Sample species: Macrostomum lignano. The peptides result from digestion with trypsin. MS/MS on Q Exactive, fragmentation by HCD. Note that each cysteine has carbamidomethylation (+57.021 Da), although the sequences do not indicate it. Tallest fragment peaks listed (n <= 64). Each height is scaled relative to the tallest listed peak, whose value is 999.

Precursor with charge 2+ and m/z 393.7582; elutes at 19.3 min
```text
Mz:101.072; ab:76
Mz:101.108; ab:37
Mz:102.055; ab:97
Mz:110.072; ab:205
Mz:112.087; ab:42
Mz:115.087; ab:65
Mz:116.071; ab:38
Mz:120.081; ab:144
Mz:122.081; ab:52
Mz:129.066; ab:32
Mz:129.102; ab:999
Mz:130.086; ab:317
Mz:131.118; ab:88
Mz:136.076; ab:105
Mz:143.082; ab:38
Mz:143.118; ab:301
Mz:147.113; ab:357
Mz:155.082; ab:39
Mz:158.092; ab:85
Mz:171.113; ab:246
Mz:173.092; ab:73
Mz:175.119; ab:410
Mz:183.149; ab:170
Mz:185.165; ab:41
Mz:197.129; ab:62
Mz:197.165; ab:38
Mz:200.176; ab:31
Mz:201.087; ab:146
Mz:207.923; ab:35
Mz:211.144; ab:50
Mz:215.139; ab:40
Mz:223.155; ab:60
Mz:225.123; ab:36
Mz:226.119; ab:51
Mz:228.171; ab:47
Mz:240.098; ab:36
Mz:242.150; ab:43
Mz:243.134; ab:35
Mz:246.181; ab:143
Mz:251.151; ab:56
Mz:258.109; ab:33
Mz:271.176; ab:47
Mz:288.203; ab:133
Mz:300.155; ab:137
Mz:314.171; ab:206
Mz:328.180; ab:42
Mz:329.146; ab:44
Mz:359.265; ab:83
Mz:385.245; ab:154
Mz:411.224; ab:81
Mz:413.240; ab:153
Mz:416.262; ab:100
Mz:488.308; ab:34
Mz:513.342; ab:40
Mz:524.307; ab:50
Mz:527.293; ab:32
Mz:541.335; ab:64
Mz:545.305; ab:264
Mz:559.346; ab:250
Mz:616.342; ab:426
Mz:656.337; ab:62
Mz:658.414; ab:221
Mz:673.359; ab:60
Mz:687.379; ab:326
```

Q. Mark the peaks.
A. y1 +K at 147.11; y2 +V at 246.18; y3 +L at 359.27; y4 +E at 488.31; y5 +A at 559.35; y6 +V at 658.41; b2 +KV at 228.17; b5 +AEL at 541.34; y1-H2O at 129.10; y1-NH3 at 130.09; b2-NH3 at 211.14; b4-NH3 at 411.22; b5-NH3 at 524.31; a1 at 101.11; a2 at 200.18; a5 at 513.34; precursor-NH3++ at 385.25; int(VAE) at 300.16; int(AEL) at 314.17; int(VAEL) at 413.24; immonium E at 102.06

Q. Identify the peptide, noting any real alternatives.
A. KVAELVK
Posterior probability: 0.99
Also possible: none found

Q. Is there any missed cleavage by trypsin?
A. 1, after K1.